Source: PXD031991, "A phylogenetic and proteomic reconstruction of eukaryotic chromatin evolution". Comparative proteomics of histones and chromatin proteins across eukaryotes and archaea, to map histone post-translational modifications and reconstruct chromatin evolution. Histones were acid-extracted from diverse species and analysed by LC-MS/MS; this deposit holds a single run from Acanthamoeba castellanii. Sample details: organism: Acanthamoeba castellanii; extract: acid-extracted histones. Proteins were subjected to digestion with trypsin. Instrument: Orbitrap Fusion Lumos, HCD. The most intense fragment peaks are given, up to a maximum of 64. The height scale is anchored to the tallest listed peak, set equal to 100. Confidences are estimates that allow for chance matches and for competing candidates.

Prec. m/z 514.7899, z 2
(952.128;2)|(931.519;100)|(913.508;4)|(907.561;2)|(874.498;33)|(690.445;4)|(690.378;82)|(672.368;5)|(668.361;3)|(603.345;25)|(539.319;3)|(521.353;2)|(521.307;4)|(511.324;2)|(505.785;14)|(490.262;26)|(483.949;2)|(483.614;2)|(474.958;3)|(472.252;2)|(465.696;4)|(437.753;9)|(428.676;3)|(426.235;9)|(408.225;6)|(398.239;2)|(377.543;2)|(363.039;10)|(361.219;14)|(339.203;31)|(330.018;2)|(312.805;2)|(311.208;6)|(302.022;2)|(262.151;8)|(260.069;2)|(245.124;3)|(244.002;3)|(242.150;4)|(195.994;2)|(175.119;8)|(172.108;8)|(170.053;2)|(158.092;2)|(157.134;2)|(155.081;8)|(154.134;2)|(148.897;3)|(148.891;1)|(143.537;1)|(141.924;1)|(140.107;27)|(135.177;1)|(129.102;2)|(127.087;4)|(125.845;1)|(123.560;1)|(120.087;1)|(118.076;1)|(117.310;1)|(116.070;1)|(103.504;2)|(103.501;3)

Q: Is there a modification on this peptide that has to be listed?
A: Yes, as follows: propionylation on K3.

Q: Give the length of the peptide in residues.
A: The peptide is 9 residues long.

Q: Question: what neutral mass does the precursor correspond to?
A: Using (m/z − 1.00728) × 2, the mass is 1027.565 Da.

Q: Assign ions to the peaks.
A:
m/z 127.087: a2
m/z 155.081: b2
m/z 158.092: y1-NH3
m/z 175.119: y1
m/z 242.150: internal GK(prop)
m/z 245.124: y2-NH3
m/z 262.151: y2
m/z 311.208: a3
m/z 339.203: b3
m/z 361.219: y3
m/z 398.239: a4
m/z 408.225: b4-H2O
m/z 426.235: b4
m/z 437.753: y7 2+
m/z 472.252: y4-H2O
m/z 490.262: y4
m/z 505.785: precursor-H2O 2+
m/z 511.324: a5
m/z 521.307: b5-H2O
m/z 539.319: b5
m/z 603.345: y5
m/z 668.361: b6
m/z 672.368: y6-H2O
m/z 690.378: y6
m/z 874.498: y7
m/z 913.508: y8-H2O
m/z 931.519: y8

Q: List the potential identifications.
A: PGK(prop)SIEVSR, probability 0.90

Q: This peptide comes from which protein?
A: Uncharacterized protein (NVIE_016740, A0A060HS03, Nitrososphaera viennensis), residues 594 to 602.

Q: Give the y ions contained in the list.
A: y1, y2, y3, y4, y5, y6, y7 and y8.